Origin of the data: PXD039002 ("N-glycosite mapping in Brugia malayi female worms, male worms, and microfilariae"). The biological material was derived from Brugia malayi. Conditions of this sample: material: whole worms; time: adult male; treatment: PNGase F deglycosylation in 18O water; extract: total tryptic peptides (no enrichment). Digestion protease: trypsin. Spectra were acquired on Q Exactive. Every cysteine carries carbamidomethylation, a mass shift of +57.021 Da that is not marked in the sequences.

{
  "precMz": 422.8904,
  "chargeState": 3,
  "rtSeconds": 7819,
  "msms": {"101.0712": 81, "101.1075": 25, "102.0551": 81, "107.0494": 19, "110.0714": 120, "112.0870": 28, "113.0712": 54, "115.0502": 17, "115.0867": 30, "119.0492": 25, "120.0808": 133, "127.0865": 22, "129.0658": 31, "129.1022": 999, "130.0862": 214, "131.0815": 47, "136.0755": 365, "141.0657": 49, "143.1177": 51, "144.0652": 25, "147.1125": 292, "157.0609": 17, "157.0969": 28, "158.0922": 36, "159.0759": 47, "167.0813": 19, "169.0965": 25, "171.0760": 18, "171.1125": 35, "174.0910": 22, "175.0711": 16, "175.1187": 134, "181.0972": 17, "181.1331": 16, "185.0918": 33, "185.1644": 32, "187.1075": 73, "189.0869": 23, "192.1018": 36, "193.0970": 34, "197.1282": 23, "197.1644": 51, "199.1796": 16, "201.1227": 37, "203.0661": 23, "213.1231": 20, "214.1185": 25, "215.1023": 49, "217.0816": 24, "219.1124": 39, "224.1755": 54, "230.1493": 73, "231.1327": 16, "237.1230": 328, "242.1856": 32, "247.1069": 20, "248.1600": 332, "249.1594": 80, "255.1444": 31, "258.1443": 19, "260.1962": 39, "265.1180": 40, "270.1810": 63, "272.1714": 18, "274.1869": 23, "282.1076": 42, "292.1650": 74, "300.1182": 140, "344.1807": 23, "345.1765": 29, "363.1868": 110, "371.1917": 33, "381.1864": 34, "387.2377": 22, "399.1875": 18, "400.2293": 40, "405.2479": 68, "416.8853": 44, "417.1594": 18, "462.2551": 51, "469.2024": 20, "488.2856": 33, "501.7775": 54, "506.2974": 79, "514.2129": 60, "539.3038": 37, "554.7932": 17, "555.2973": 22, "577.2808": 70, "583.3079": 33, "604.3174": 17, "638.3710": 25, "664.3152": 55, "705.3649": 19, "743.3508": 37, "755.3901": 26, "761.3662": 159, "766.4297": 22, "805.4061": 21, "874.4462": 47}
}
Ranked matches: {"TYKLPSDVDTK": "99%"}
Mods: none
Molecular formula: C56H91N13O20
Error: -0.8 ppm
Share of listed intensity explained: 61%
Backbone bonds with an ion: 10 of 10
Source protein: Bm2195, isoform a (Bm2196, A0A1P6BTH6)
Organism: Brugia malayi
Precursor neutral mass: 1265.649 Da
Explained peaks: y1-H2O (129.10), Imm-Y (136.08), y2 (248.16), a2 (237.12), y1 (147.11), y1-NH3 (130.09), y7 (761.37), int PSD (300.12), y3 (363.19), b4 (506.30), y2-H2O (230.15), y5 (577.28), int YKL (405.25), int PSDVD (514.21), y6 (664.32), y9++ (501.78), y4 (462.26), y8 (874.45), precursor-H2O+++ (416.89), int PSD-H2O (282.11), b2 (265.12), y7-H2O (743.35), y7++ (381.19), b4-H2O (488.29), y10++ (583.31), y3-H2O (345.18), Imm-K (101.11), b7 (805.41), b2-H2O (247.11), int SDVD (417.16), int PSDV (399.19), y2-NH3 (231.13)